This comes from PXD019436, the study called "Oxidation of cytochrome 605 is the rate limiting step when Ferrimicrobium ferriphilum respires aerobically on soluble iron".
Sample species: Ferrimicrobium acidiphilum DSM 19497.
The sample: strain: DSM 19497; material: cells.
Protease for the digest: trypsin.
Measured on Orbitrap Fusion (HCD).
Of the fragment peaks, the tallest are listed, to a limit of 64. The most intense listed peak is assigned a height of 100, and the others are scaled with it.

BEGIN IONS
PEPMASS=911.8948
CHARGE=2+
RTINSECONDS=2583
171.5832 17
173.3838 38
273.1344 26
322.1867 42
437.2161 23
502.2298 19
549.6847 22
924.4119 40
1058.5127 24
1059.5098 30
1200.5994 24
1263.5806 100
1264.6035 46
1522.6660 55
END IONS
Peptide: NWDGSPEIWWN[+0.9840]DFR
Estimated probability: 90%
Modified residues: deamidation on N11
Formula: C85H107N21O25
Error: +0.2 ppm
Intensity explained: 56%
Backbone bonds with an ion: 5 of 13
Organism: Ferrimicrobium acidiphilum
Order not shown by the fragments: N1-W2, D3-S5, P6-I8, W9-N11, F13-R14
Annotated peaks: 322.1867 (y2) | 437.2161 (y3) | 924.4119 (y6) | 1263.5806 (y9) | 1522.6660 (y12) | 273.1344 (a2)